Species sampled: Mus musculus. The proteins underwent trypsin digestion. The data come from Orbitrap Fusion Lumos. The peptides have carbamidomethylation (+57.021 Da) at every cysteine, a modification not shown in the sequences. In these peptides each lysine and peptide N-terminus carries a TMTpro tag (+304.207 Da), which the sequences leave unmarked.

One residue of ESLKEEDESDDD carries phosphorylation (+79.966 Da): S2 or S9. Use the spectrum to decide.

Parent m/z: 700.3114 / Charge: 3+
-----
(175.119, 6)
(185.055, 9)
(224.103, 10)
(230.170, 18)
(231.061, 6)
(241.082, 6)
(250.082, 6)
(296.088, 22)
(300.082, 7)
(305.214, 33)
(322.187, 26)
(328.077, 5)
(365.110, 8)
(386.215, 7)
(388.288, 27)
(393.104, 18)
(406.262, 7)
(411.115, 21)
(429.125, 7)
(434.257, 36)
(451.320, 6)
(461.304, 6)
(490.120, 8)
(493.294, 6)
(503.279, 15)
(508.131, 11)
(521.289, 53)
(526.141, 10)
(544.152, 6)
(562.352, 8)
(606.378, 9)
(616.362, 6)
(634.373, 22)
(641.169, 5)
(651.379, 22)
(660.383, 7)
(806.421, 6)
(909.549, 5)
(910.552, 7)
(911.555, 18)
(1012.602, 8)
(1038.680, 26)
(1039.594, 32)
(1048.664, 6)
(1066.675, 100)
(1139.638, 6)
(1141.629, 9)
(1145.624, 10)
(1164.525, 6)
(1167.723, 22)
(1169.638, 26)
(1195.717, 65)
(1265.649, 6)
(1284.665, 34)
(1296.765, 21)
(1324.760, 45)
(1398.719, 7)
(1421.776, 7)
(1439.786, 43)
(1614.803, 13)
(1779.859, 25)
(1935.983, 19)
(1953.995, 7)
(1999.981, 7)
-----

The modified residue is S9: ESLKEEDES[Phospho]DDD. The modification must be on S9, not on S2, to fit b2 at 521.289, b4 at 1066.675 and b5 at 1195.717.

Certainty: 99%
Peak identities: y2-H2O at 231.061, tag ion at 305.214, a1 at 406.262, b1 at 434.257, a2 at 493.294, b2-H2O at 503.279, b2 at 521.289, a3 at 606.378, b3-H2O at 616.362, b3 at 634.373, internal KEED at 806.421, a4 at 1038.680, b4-H2O at 1048.664, b4 at 1066.675, a5 at 1167.723, b5 at 1195.717, a6 at 1296.765, b6 at 1324.760, b7-H2O at 1421.776, b7 at 1439.786